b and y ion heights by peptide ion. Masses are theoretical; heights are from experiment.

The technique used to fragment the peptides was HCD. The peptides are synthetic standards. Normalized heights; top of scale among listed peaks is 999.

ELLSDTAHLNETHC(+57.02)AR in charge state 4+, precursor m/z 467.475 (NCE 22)
• 243.134|30 [b2]
• 322.650|30 [y5++]
• 403.524|10 [y10+++]
• 437.207|60 [y11+++]
• 475.549|150 [y12+++]
• 500.735|20 [y8++]
• 504.560|999 [y13+++]
• 542.255|390 [y14+++]
• 543.246|60 [y4]
• 569.265|30 [y9++]
• 604.783|10 [y10++]
• 655.307|20 [y11++]
• 712.820|30 [y12++]
• 756.336|40 [y13++]

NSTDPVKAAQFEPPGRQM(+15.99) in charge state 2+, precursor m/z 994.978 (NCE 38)
• 166.053|70 [y1]
• 202.082|350 [b2]
• 418.157|315 [b4]
• 515.210|140 [b5]
• 604.287|123 [y5]
• 614.278|105 [b6]
• 688.343|70 [y12++]
• 701.340|999 [y6]
• 786.404|88 [y14++]
• 813.410|123 [b8]
• 830.383|140 [y7]
• 884.447|88 [b9]
• 912.455|35 [b17++]
• 977.451|140 [y8]
• 1105.510|88 [y9]
• 1176.547|140 [y10]
• 1247.584|123 [y11]

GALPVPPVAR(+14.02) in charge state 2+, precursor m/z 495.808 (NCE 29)
• 129.066|20 [b2]
• 189.135|20 [y1]
• 242.150|100 [b3]
• 277.176|999 [y5++]
• 339.203|50 [b4]
• 375.237|140 [y7++]
• 431.779|40 [y8++]
• 438.271|30 [b5]
• 456.293|60 [y4]
• 553.346|749 [y5]
• 652.414|60 [y6]
• 749.467|689 [y7]

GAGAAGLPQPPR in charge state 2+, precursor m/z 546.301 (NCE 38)
• 129.066|100 [b2]
• 175.119|50 [y1]
• 186.087|260 [b3]
• 257.124|160 [b4]
• 272.172|20 [y2]
• 328.162|30 [b5]
• 369.224|250 [y3]
• 385.183|40 [b6]
• 497.283|30 [y4]
• 498.267|10 [b7]
• 594.336|999 [y5]
• 707.420|80 [y6]
• 764.441|509 [y7]
• 835.478|380 [y8]
• 906.516|30 [y9]
• 963.537|60 [y10]

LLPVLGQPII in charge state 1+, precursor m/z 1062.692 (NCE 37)
• 132.102|25 [y1]
• 227.175|826 [b2]
• 245.186|358 [y2]
• 324.228|728 [b3]
• 342.239|999 [y3]
• 423.297|801 [b4]
• 470.297|25 [y4]
• 536.381|111 [b5]
• 593.402|62 [b6]
• 721.461|37 [b7]
• 818.513|25 [b8]
• 836.524|37 [y8]

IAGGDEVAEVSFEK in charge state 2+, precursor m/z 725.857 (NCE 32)
• 147.113|70 [y1]
• 185.128|460 [b2]
• 242.150|80 [b3]
• 276.155|100 [y2]
• 299.171|10 [b4]
• 414.198|60 [b5]
• 423.224|150 [y3]
• 510.256|490 [y4]
• 543.241|20 [b6]
• 609.324|310 [y5]
• 642.309|30 [b7]
• 669.315|20 [y13++]
• 713.346|10 [b8]
• 738.367|280 [y6]
• 809.404|999 [y7]
• 908.472|420 [y8]
• 1037.515|220 [y9]
• 1152.542|100 [y10]
• 1209.563|120 [y11]
• 1266.585|779 [y12]
• 1337.622|330 [y13]

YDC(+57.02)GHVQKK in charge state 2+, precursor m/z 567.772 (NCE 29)
• 147.113|250 [y1]
• 275.208|160 [y2]
• 279.098|150 [b2]
• 403.266|130 [y3]
• 428.727|999 [y7++]
• 439.128|60 [b3]
• 486.240|360 [y8++]
• 494.719|30 [b8++]
• 502.335|120 [y4]
• 633.209|150 [b5]
• 639.394|90 [y5]
• 696.415|190 [y6]
• 732.277|180 [b6]
• 856.446|240 [y7]
• 860.336|200 [b7]
• 971.473|150 [y8]
• 988.431|150 [b8]

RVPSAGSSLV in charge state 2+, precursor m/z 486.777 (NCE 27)
• 118.086|210 [y1]
• 231.170|180 [y2]
• 256.177|90 [b2]
• 284.664|140 [b6++]
• 318.202|20 [y3]
• 328.180|30 [b7++]
• 371.696|50 [b8++]
• 405.234|30 [y4]
• 428.238|40 [b9++]
• 440.262|30 [b4]
• 511.299|90 [b5]
• 568.320|110 [b6]
• 655.352|160 [b7]
• 717.378|50 [y8]
• 742.384|999 [b8]
• 855.468|529 [b9]

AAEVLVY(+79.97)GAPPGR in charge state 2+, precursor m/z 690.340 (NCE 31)
• 143.081|240 [b2]
• 175.119|100 [y1]
• 232.140|20 [y2]
• 272.124|519 [b3]
• 329.193|90 [y3]
• 371.193|270 [b4]
• 426.246|999 [y4]
• 448.705|130 [y8++]
• 484.277|190 [b5]
• 497.283|80 [y5]
• 505.247|150 [y9++]
• 554.305|420 [y6]
• 583.345|20 [b6]
• 797.334|709 [y7]
• 826.375|10 [b7]
• 883.396|40 [b8]
• 896.403|719 [y8]
• 954.433|20 [b9]
• 1009.487|719 [y9]
• 1108.555|120 [y10]

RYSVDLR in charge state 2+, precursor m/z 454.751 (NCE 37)
• 175.119|290 [y1]
• 288.203|999 [y2]
• 320.172|20 [b2]
• 407.204|40 [b3]
• 506.272|70 [b4]
• 589.330|50 [y5]
• 621.299|569 [b5]
• 734.383|20 [b6]
• 752.394|70 [y6]

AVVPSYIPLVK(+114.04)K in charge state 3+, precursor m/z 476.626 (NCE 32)
• 147.113|20 [y1]
• 171.113|310 [b2]
• 270.181|80 [b3]
• 349.732|280 [y5++]
• 389.251|260 [y2]
• 454.266|20 [b5]
• 488.319|260 [y3]
• 579.848|70 [y9++]
• 601.403|140 [y4]
• 617.329|70 [b6]
• 629.382|10 [y10++]
• 698.456|999 [y5]
• 730.413|10 [b7]
• 811.540|60 [y6]
• 974.603|50 [y7]
• 1061.635|70 [y8]